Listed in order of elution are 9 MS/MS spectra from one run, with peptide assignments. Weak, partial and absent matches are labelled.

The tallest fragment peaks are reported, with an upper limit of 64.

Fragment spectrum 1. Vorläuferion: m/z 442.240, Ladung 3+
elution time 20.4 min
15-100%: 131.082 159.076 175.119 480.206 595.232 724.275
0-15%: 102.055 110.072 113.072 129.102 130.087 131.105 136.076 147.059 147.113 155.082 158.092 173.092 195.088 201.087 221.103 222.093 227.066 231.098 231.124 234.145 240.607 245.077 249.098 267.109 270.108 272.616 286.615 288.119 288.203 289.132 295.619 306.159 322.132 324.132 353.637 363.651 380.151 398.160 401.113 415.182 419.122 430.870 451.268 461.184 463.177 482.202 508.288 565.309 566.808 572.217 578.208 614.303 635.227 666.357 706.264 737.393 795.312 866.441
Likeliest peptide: KHVDHM[+15.9949]ITLSK
Conf.: 0.60
Close rivals: something else [0.40]
Interpreted peaks:
- 110.072: imm. H
- 129.102: y_1-H2O
- 130.087: y_1-NH3
- 147.113: y_1
- 234.145: y_2
Probable co-eluting peptide: EHGHEATGGYIR [z=3] - y_1 175.119, b_2 267.109, y_2 288.203, b_3 324.132, y_3 451.268, y_4 508.288, y_5 565.309, y_6 666.357, y_7 737.393, y_8 866.441

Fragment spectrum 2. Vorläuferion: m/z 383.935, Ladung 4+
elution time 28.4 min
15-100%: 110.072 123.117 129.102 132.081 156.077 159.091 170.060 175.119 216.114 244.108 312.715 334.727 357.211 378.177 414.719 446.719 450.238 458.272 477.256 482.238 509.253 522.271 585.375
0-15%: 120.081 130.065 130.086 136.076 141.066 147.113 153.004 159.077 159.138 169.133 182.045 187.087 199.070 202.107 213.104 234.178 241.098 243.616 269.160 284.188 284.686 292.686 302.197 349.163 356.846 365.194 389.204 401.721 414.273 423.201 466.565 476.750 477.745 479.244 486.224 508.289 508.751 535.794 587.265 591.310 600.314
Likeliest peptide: ADM[+15.9949]ELKEITHC[+57.0215]R[+14.0157]
Conf.: 0.85
Close rivals: something else [0.15]
Interpreted peaks:
- 110.072: imm. H
- 159.077: a_2
- 243.616: y_3²⁺
- 349.163: y_2
- 479.244: y_7²⁺
- 486.224: y_3
- 535.794: y_8²⁺
- 587.265: y_4
- 591.310: y_9-H2O²⁺
- 600.314: y_9²⁺

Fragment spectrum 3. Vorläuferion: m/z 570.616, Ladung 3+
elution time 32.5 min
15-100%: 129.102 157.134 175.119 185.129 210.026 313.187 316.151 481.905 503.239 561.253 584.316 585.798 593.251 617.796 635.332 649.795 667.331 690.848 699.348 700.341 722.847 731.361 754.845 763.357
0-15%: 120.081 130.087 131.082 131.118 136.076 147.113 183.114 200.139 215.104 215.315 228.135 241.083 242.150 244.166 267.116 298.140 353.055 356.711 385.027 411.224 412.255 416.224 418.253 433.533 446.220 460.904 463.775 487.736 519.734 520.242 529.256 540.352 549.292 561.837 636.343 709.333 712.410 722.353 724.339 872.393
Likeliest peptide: ALQVIM[+15.9949]M[+15.9949]SQEESRR
Conf.: 0.99
Close rivals: none close
Interpreted peaks:
- 157.134: a_2
- 175.119: y_1
- 185.129: b_2
- 313.187: b_3
- 412.255: b_4
- 418.253: y_3
- 446.220: y_7²⁺
- 487.736: y_8-CH4SO²⁺
- 519.734: y_8²⁺
- 561.253: y_9-CH4SO²⁺
- 593.251: y_9²⁺
- 617.796: y_10-CH4SO²⁺
- 649.795: y_10²⁺
- 731.361: y_12-CH4SO²⁺
- 754.845: y_12-NH3²⁺
- 763.357: y_12²⁺

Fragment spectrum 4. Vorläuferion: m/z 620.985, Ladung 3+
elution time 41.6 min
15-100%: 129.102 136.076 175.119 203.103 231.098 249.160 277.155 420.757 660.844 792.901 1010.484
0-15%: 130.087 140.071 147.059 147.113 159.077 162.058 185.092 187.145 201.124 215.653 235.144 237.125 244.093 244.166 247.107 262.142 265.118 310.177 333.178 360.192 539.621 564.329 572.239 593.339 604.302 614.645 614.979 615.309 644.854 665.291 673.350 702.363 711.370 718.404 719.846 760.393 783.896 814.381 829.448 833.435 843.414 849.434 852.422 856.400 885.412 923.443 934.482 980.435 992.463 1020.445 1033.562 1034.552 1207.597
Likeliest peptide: YLYTLC[+57.0215]VTDKEK[+14.0157]ADK
Conf.: 0.50
Close rivals: YLYTLC[+57.0215]VTDK[+14.0157]EKADK [0.45]
The fragments leave the site open.
Interpreted peaks, taking the likeliest candidate:
- 129.102: y_1-H2O
- 130.087: y_1-NH3
- 136.076: imm. Y
- 147.113: y_1
- 201.124: int VT
- 237.125: int YT-CO
- 247.107: int YT-H2O
- 249.160: a_2
- 262.142: y_2
- 265.118: int YT
- 277.155: b_2
- 333.178: y_3
- 604.302: y_10²⁺
- 614.979: precursor-H2O³⁺
- 615.309: precursor-NH3³⁺
- 660.844: y_11²⁺
- 702.363: y_12-H2O²⁺
- 711.370: y_12²⁺
- 783.896: y_13-H2O²⁺
- 792.901: y_13²⁺
- 814.381: b_6
- 829.448: y_7-H2O
- 1207.597: y_10

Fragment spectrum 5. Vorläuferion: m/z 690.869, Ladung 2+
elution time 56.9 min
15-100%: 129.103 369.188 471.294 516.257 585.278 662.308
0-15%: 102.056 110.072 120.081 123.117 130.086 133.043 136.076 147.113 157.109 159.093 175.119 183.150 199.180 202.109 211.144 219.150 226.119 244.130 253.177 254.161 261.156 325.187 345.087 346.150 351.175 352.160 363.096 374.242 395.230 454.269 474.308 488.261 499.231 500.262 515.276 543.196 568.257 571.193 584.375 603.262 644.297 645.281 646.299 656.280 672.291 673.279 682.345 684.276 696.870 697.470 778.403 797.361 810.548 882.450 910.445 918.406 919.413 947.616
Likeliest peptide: DSC[+57.0215]AHLLLPLNK
Conf.: 0.99
Close rivals: none close
Interpreted peaks:
- 110.072: imm. H
- 129.103: y_1-H2O
- 130.086: y_1-NH3
- 133.043: imm. C(cam)
- 147.113: y_1
- 244.130: y_2-NH3
- 261.156: y_2
- 325.187: int PLN
- 345.087: b_3-H2O
- 363.096: b_3
- 374.242: y_3
- 454.269: y_4-NH3
- 471.294: y_4
- 474.308: y_8²⁺
- 543.196: a_5
- 571.193: b_5
- 584.375: y_5
- 656.280: a_6
- 682.345: precursor-NH3²⁺
- 684.276: b_6
- 697.470: y_6
- 797.361: b_7
- 810.548: y_7
- 882.450: a_8
- 910.445: b_8
- 947.616: y_8

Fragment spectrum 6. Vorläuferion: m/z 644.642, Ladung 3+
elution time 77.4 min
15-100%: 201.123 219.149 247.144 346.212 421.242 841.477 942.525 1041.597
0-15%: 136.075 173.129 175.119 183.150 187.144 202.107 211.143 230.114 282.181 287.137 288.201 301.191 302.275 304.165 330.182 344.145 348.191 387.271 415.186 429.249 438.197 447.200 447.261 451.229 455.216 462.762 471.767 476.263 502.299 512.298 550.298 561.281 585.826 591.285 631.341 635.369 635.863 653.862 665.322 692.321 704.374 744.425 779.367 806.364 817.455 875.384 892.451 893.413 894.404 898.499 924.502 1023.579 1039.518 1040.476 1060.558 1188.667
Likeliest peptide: RGM[+15.9949]SIMNSFINDVFER
Conf.: 0.85
Close rivals: something else [0.15]
Interpreted peaks:
- 175.119: y_1
- 287.137: y_2-NH3
- 304.165: y_2
- 438.197: b_8-H2O²⁺
- 447.200: b_8²⁺
- 451.229: y_3
- 550.298: y_4
- 561.281: b_5
- 665.322: y_5
- 692.321: b_6
- 779.367: y_6
- 806.364: b_7
- 875.384: b_8-H2O
- 892.451: y_7
- 1039.518: y_8
Probable co-eluting peptide: VFVTPLEDVIR [z=2] - b_2 247.144, y_2 288.201, b_3 346.212, y_3 387.271, b_4 447.261, y_4 502.299, y_5 631.341, y_6 744.425, y_7 841.477, y_8 942.525, y_9 1041.597, y_10 1188.667

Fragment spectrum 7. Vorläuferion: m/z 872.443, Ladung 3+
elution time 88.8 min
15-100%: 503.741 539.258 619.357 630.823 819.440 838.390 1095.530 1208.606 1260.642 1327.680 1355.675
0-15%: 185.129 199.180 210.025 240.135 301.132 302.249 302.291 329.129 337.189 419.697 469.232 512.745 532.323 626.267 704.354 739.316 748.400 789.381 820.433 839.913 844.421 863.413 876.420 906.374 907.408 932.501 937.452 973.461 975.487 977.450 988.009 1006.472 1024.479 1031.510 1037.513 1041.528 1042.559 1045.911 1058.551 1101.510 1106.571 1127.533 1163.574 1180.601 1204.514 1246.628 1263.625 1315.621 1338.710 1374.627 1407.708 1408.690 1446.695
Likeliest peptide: RYSSGGMVVSALFPGC[+57.0215]IAE[+14.0157]SPLFR
Conf.: 0.85
Close rivals: RYSSGGMVVSALFPGC[+57.0215]IAESPLFR[+14.0157] [0.05]
The fragments leave the site open.
Interpreted peaks, taking the likeliest candidate:
- 185.129: int AL
- 419.697: b_8²⁺
- 469.232: b_9²⁺
- 503.741: b_10-H2O²⁺
- 512.745: b_10²⁺
- 532.323: y_4
- 539.258: b_11-H2O²⁺
- 619.357: y_5
- 630.823: y_11²⁺
- 704.354: y_12²⁺
- 739.316: b_7
- 838.390: b_8
- 937.452: b_9
- 1006.472: b_10-H2O
- 1024.479: b_10
- 1095.530: b_11
- 1106.571: y_9
- 1163.574: y_10
- 1208.606: b_12
- 1260.642: y_11
- 1327.680: a_13
- 1355.675: b_13
- 1407.708: y_12

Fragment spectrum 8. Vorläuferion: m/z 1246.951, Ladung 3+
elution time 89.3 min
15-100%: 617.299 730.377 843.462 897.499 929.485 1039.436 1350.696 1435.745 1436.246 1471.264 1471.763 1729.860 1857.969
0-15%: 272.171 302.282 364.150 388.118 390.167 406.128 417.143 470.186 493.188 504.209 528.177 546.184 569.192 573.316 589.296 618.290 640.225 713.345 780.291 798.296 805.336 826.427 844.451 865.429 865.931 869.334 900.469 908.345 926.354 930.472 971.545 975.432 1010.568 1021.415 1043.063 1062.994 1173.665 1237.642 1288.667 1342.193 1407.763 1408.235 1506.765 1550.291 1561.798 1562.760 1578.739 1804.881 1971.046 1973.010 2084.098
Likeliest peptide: AYEEM[+15.9949]SAAGIPEYNILIKPAGTDDYLPAGVMAVPR
Conf.: 0.99
Close rivals: none close
Interpreted peaks:
- 272.171: y_2
- 364.150: b_3
- 388.118: int EEM[+15.9949]-H2O
- 390.167: int PEY
- 406.128: int EEM[+15.9949]
- 493.188: b_4
- 504.209: int PEYN
- 569.192: int YEEM[+15.9949]
- 573.316: y_5
- 640.225: b_5
- 730.377: int PEYNIL
- 780.291: b_7-H2O
- 798.296: b_7
- 805.336: b_8-CH4SO
- 865.429: y_17²⁺
- 865.931: y_17²⁺+i
- 869.334: b_8
- 897.499: y_9
- 908.345: b_9-H2O
- 926.354: b_9
- 929.485: y_18²⁺
- 1010.568: y_10
- 1021.415: b_10-H2O
- 1039.436: b_10
- 1173.665: y_11
- 1237.642: y_23²⁺
- 1288.667: y_12
- 1342.193: y_25-NH3²⁺
- 1350.696: y_25²⁺
- 1435.745: y_27²⁺
- 1436.246: y_27²⁺+i
- 1471.264: y_28²⁺
- 1471.763: y_28²⁺+i
- 1550.291: y_30²⁺
- 1561.798: y_15
- 1729.860: y_17
- 1857.969: y_18
- 1971.046: y_19
- 2084.098: y_20

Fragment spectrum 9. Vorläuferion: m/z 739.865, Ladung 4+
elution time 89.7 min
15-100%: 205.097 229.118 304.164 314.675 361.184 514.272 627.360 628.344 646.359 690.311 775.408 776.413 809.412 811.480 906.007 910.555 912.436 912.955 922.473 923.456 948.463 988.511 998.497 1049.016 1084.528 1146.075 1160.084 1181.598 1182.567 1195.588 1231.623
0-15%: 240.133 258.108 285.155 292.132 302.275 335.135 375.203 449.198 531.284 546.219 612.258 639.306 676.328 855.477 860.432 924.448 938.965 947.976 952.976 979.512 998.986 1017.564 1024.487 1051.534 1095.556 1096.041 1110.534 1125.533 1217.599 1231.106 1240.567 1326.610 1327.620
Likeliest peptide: FGVAAEDVATTAYEIVR[+14.0157]VDRDSGELVC[+57.0215]
Conf.: 0.45
Close rivals: FGVAAEDVATTAYEIVRVDR[+14.0157]DSGELVC[+57.0215] [0.45]
The fragments leave the site open.
Interpreted peaks, taking the likeliest candidate:
- 205.097: b_2
- 304.164: b_3
- 375.203: b_4
- 690.311: b_7
- 860.432: b_9
- 912.436: y_15²⁺
- 938.965: y_16-H2O²⁺
- 947.976: y_16²⁺
- 998.497: y_17²⁺
- 1049.016: y_18²⁺
- 1084.528: y_19²⁺
- 1181.598: b_22-H2O²⁺
- 1182.567: y_21-H2O²⁺
Probable co-eluting peptide: DLYGNIVLSGGTTM[+15.9949]FPGIGER [z=3] - b_2 229.118, y_3 361.184, y_6 628.344, b_6 676.328, y_7 775.408

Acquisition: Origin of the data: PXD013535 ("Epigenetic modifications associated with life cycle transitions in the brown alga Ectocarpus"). The sample is from Ectocarpus siliculosus. The sample: strain: Ec32; material: histones from isolated nuclei; extract: acid-extracted histones, SDS-PAGE gel band, protease digest. Protease used: trypsin. Spectra from Q Exactive HF-X, fragmentation method HCD.